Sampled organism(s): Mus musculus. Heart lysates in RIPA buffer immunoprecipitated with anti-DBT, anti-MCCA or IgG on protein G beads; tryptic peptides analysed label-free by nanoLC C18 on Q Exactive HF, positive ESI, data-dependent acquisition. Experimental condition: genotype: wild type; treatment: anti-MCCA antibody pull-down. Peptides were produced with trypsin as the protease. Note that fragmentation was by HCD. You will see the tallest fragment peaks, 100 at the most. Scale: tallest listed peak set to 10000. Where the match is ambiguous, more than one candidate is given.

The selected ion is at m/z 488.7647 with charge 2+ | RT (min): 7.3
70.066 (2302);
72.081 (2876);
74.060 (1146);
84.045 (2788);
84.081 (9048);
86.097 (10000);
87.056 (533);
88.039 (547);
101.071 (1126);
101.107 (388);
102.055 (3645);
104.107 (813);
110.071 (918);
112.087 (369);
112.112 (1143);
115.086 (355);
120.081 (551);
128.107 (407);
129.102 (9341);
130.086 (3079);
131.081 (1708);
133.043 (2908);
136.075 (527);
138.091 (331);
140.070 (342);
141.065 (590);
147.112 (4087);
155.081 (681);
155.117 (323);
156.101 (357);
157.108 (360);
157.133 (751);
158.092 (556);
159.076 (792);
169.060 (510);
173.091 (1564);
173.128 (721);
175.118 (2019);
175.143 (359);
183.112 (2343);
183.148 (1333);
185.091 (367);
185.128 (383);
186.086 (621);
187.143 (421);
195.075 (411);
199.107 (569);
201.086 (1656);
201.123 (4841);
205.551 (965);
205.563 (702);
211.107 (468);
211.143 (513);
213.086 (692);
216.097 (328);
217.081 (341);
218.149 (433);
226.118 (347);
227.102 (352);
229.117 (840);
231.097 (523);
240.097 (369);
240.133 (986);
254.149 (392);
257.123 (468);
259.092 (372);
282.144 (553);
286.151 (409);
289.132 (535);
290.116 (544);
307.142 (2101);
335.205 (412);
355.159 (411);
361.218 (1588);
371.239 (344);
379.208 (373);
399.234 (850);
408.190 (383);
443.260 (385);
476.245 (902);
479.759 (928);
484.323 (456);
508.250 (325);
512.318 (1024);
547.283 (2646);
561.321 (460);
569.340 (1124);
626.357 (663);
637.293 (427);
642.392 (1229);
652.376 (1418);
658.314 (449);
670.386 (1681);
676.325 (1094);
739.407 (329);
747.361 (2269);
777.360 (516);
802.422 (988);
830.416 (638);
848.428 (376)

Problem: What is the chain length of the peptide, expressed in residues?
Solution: Peptide length = 8 residues.

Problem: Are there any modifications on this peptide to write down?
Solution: Reportable modification: yes; carbamidomethylation on C7.

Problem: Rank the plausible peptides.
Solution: REILGTC(cam)K
Chance of being right: 99%

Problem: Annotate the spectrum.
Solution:
74.060  imm(T)
84.045  imm(E-H2O)
84.081  imm(K-NH3)
86.097  imm(L/I)
101.107  imm(K)
102.055  imm(E)
112.087  imm(R-NH3)
129.102  y1-H2O
130.086  y1-NH3
133.043  imm(C(cam))
147.112  y1
286.151  b2
289.132  y2-H2O
290.116  y2-NH3
307.142  y2
371.239  a3
399.234  b3
408.190  y3
479.759  precursor-H2O++
484.323  a4
512.318  b4
569.340  b5
642.392  a6
652.376  b6-H2O
670.386  b6
802.422  a7
830.416  b7